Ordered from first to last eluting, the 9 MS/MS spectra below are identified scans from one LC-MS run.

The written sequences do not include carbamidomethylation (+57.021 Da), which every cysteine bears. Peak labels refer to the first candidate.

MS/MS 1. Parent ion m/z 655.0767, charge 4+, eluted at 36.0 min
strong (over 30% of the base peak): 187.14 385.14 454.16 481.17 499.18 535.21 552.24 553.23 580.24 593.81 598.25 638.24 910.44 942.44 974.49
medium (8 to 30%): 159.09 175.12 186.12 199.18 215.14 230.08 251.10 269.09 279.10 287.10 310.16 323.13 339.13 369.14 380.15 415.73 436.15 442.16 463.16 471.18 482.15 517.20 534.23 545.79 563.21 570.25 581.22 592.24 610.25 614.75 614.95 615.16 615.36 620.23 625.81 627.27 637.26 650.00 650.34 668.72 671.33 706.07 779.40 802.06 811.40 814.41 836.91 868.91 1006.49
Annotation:
175.12,y1 +R
415.73,y8^2
545.79,y10^2 +M[Oxidation]I
625.81,y11^2 +C
811.40,y15^2
868.91,y16^2 +D
942.44,y17^2 +F
1006.49,y18^2 +K
671.33,y18^3
215.14,b2 +IT
593.81,y11-64^2
779.40,y15-64^2
836.91,y16-64^2
910.44,y17-64^2
974.49,y18-64^2
187.14,a2
Peptide candidates:
1. ITDYIKFDSGNLCM[Oxidation]ITGGRNLGR (90%)
Chemical formula: C111H181N33O36S2
Cleavages seen: 9 of 22
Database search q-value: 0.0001

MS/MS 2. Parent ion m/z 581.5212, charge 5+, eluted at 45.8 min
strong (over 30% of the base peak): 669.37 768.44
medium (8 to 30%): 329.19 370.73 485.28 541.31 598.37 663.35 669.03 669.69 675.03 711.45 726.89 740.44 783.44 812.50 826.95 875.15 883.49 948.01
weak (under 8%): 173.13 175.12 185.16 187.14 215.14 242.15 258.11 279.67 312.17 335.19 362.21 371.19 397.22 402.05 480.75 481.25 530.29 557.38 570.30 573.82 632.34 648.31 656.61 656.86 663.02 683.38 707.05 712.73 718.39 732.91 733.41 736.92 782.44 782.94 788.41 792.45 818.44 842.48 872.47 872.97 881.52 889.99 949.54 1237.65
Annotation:
175.12,y1 +R
329.19,y3 +PG
485.28,y5 +GV
598.37,y6 +I
711.45,y7 +I
812.50,y8 +T
1237.65,y11 +CQH
683.38,y12^2 +K
726.89,y13^2 +S
783.44,y14^2 +L
826.95,y15^2 +S
883.49,y16^2 +L
948.01,y17^2 +E
632.34,y17^3
675.03,y18^3 +Q
712.73,y19^3 +I
541.31,b5
669.37,b6 +Q
335.19,b6^2
768.44,b7 +V
881.52,b8 +I
312.17,y3-17
740.44,a7
187.14,internal TI-28
215.14,internal TI
242.15,internal IQ
258.11,internal QE
371.19,internal IQE
Peptide candidates:
1. VARVDQVIQELSLSKCQHTIIGVPGR (99%)
Chemical formula: C125H215N39O38S
Cleavages seen: 17 of 25
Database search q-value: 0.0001

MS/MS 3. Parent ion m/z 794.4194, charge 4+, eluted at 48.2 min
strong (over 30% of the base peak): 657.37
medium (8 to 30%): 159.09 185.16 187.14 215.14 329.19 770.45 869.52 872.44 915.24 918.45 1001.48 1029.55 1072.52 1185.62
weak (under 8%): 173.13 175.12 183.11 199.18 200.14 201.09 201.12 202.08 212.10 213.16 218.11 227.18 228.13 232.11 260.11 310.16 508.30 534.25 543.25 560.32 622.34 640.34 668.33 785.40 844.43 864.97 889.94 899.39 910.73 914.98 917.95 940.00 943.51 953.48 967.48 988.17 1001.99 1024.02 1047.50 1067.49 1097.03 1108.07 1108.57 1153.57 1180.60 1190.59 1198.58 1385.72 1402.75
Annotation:
175.12,y1 +R
560.32,y5
657.37,y6 +P
329.19,y6^2
770.45,y7 +I
869.52,y8 +V
1029.55,y9 +C
988.17,y26^3
213.16,b2 +VL
1402.75,b12
1024.02,b18^2
1153.57,b20^2 +VC
640.34,y6-17
1185.62,y21-18^2
1385.72,b12-17
185.16,a2
173.13,internal LS-28
183.11,internal LS-18
200.14,internal AK
201.09,internal EA
201.12,internal LS
212.10,internal PN
232.11,internal VC-28
260.11,internal VC
159.09,imm. W
Peptide candidates:
1. VLPNYLSRWTTAKMEAQGVCVIPNASIR (90%)
Chemical formula: C140H228N40O40S2
Cleavages seen: 9 of 27
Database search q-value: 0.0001

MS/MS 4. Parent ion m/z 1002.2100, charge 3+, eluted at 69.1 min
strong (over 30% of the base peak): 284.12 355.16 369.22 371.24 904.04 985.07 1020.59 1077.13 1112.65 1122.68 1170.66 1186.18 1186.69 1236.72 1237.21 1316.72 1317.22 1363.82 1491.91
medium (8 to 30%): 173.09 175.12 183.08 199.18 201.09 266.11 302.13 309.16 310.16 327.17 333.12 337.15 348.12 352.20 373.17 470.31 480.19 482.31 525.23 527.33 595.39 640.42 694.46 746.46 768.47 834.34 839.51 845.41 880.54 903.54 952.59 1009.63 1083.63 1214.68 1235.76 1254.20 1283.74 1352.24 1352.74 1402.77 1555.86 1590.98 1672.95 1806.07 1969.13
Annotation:
175.12,y1 +R
369.22,y3 +PP
482.31,y4 +L
595.39,y5 +L
694.46,y6 +V
880.54,y7 +W
1122.68,y9 +NK
1235.76,y10 +I
1363.82,y11 +Q
1491.91,y12 +K
746.46,y12^2
1590.98,y13 +V
1806.07,y16 +GSA
903.54,y16^2
1969.13,y17 +Y
985.07,y17^2
1020.59,y18^2 +A
1077.13,y19^2 +L
1112.65,y20^2 +A
1186.18,y21^2 +F
1316.72,y23^2 +CT
1352.24,y24^2 +A
1402.77,y25^2 +T
201.09,b2 +EA
302.13,b3 +T
373.17,b4 +A
352.20,y3-17
183.08,b2-18
284.12,b3-18
355.16,b4-18
834.34,b8-18
173.09,a2
333.12,internal TAC
480.19,internal ACTF
527.33,internal KWVL
904.04,y16^2 isotope
1186.69,y21^2 isotope
1317.22,y23^2 isotope
1352.74,y24^2 isotope
Peptide candidates:
1. EATACTFALAYGSAVKQINKWVLLPPR (99%)
Chemical formula: C138H218N36O37S
Cleavages seen: 20 of 26
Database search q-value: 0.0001

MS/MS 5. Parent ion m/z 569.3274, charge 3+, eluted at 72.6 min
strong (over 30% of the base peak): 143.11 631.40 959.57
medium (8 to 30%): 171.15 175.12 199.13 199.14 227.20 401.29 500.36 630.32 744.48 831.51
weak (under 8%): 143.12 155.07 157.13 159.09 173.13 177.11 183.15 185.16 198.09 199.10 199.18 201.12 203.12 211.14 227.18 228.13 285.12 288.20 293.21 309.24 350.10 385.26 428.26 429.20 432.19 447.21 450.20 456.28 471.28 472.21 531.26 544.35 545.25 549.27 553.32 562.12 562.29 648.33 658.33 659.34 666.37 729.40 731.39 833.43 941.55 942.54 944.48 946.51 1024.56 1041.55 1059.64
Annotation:
175.12,y1 +R
288.20,y2 +I
401.29,y3 +I
500.36,y4 +V
631.40,y5 +M
744.48,y6 +L
831.51,y7 +S
959.57,y8 +Q
199.14,b2 +VV
648.33,b6
941.55,y8-18
942.54,y8-17
471.28,y8-18^2
630.32,b6-18
729.40,b7-18
944.48,b9-18
171.15,a2
173.13,internal TV-28
199.18,internal II-28
201.12,internal TV
227.18,internal II
228.13,internal VQ
450.20,internal FSNT
Peptide candidates:
1. VVFSNTVQSLMVIIR (99%)
Chemical formula: C77H132N20O21S
Cleavages seen: 10 of 14
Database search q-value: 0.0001

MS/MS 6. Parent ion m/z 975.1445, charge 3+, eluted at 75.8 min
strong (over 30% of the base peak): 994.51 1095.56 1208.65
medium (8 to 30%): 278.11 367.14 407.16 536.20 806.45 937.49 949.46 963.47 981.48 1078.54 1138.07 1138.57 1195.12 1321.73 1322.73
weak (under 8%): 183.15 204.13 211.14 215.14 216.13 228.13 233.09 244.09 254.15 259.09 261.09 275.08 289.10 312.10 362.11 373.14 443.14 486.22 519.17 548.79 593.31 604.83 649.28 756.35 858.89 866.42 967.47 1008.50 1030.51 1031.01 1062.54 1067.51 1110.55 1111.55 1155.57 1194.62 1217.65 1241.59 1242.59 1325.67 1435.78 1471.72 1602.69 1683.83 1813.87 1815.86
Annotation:
806.45,y6
937.49,y7 +M
994.51,y8 +G
1095.56,y9 +T
1208.65,y10 +I
604.83,y10^2
1321.73,y11 +L
1435.78,y12 +N
1813.87,y15 +MSC
1030.51,y17^2 +VF
1138.07,y19^2 +SK
1194.62,y20^2 +L
278.11,b2 +YN
407.16,b3 +E
536.20,b4 +E
649.28,b5 +L
963.47,b8 +SKV
1110.55,b9 +F
1241.59,b10 +M
1602.69,b13 +SCN
1078.54,y9-17
261.09,b2-17
519.17,b4-17
215.14,internal IT
216.13,internal SK
228.13,internal NL
244.09,internal NE
259.09,internal EE
275.08,internal CN
362.11,internal SCN
373.14,internal NEE
486.22,internal NEEL
1031.01,y17^2 isotope
1111.55,b9 isotope
1138.57,y19^2 isotope
1195.12,y20^2 isotope
1242.59,b10 isotope
1322.73,y11 isotope
Peptide candidates:
1. YNEELSKVFMSCNLITGMFQRLDK (99%)
Chemical formula: C128H203N33O39S3
Cleavages seen: 15 of 23
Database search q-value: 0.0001

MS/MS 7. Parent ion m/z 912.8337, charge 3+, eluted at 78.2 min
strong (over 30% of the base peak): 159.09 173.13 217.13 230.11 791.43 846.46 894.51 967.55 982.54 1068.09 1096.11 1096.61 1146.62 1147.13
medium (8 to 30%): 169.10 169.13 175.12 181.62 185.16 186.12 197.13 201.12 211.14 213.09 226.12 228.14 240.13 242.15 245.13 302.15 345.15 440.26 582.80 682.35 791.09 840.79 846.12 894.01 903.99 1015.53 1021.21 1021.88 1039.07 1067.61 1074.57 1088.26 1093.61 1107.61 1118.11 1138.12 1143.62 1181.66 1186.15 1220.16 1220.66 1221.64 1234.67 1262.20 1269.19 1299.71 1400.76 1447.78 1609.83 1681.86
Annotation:
440.26,y4
1015.53,y9
1143.62,y10 +K
1299.71,y12 +GV
1609.83,y14 +YF
982.54,y18^2
1039.07,y19^2 +L
1118.11,y21^2 +TG
1146.62,y22^2 +G
1220.16,y23^2 +F
846.12,y24^3 +P
201.12,b2 +SL
1138.12,y22-17^2
173.13,a2
846.46,y24^3 isotope
1147.13,y22^2 isotope
1220.66,y23^2 isotope
Peptide candidates:
1. SLPFGTGLGLLAYFGVKNGYLQGHVK (90%)
Chemical formula: C130H198N32O33
Cleavages seen: 11 of 25
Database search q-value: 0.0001

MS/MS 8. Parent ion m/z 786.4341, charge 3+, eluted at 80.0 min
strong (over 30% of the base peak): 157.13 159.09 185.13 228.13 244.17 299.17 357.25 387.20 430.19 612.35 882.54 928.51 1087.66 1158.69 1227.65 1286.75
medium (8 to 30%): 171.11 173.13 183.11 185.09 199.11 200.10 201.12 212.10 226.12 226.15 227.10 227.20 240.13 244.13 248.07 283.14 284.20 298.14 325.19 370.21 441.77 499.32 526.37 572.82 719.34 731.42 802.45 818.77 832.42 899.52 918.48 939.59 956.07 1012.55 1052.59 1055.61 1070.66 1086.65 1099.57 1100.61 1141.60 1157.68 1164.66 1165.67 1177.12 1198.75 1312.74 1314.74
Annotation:
1070.66,y9
1198.75,y10 +K
899.52,y16^2
956.07,y17^2 +L
1055.61,y19^2 +AQ
248.07,b2 +SC
939.59,y8-17
Peptide candidates:
1. SCAQLETGVNVKNIIISLIER (90%)
Chemical formula: C101H177N29O33S
Cleavages seen: 5 of 20
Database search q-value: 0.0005

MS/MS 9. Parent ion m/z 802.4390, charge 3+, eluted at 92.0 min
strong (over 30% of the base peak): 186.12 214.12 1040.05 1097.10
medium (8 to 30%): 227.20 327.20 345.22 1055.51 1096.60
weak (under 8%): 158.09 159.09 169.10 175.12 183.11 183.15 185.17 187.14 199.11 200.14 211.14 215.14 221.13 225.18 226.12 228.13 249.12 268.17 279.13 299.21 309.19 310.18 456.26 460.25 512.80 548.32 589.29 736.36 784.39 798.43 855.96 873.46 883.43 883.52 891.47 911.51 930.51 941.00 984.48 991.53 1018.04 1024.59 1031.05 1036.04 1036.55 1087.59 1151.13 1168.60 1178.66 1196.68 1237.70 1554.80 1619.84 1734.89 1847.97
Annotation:
175.12,y1 +R
345.22,y3 +GL
460.25,y4 +D
589.29,y5 +E
736.36,y6 +F
883.43,y7 +F
984.48,y8 +T
1055.51,y9 +A
1168.60,y10 +I
1554.80,y13 +LCL
855.96,y14^2 +R
891.47,y15^2 +A
941.00,y16^2 +V
991.53,y17^2 +T
1040.05,y18^2 +P
1096.60,y19^2 +L
214.12,b2 +NV
327.20,b3 +L
1237.70,b11
1031.05,b18^2
158.09,y1-17
1087.59,y19-18^2
309.19,b3-18
310.18,b3-17
186.12,a2
299.21,a3
183.15,internal LP-28
199.11,internal PT
211.14,internal LP
221.13,internal TF-28
249.12,internal TF
1097.10,y19^2 isotope
Peptide candidates:
1. NVLPTVARLCLIATFFEDGLR (99%)
Chemical formula: C109H177N29O30S
Cleavages seen: 16 of 20
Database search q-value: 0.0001

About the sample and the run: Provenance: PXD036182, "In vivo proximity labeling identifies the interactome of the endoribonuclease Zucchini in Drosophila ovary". The sample was taken from Drosophila melanogaster. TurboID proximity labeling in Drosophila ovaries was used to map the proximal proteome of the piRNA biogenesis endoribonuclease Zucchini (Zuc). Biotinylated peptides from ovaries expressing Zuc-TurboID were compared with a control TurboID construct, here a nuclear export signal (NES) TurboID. For digestion, trypsin was used. Spectra were acquired by HCD fragmentation; the instrument was Orbitrap Eclipse.